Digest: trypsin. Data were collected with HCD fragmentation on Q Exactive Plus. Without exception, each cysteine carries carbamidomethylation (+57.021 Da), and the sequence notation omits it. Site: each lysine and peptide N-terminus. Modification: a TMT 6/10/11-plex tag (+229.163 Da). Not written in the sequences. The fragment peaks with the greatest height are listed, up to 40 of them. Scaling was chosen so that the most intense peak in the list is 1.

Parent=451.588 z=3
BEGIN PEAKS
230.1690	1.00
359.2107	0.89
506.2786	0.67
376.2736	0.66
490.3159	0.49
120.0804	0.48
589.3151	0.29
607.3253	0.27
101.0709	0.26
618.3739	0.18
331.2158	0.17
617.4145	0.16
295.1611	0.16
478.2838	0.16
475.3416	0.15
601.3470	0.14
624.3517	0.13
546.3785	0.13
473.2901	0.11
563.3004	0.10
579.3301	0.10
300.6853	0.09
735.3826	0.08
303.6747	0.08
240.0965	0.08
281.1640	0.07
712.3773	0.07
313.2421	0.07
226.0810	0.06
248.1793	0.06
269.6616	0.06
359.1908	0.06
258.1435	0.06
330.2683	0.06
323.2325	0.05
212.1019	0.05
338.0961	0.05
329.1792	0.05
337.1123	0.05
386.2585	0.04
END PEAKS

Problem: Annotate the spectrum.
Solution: {"y1": 376.2736, "y2": 490.3159, "y3": 618.3739, "b1": 359.2107, "b2": 506.2786, "b3": 607.3253, "b4": 735.3826, "y2-NH3": 473.2901, "y3-NH3": 601.3470, "b3-H2O": 589.3151, "a1": 331.2158, "a2": 478.2838, "a3": 579.3301, "Imm-Q": 101.0709, "Imm-F": 120.0804, "tag ion": 230.1690}

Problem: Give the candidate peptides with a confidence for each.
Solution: EFTQQNK [high]

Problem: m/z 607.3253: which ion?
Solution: mz=607.3253; ion=b3; description=the first 3 residues (EFT), charge 1+

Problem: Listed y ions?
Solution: y1, y2 and y3.

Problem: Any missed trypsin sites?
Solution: There are none.

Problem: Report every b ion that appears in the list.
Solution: b1, b2, b3 and b4.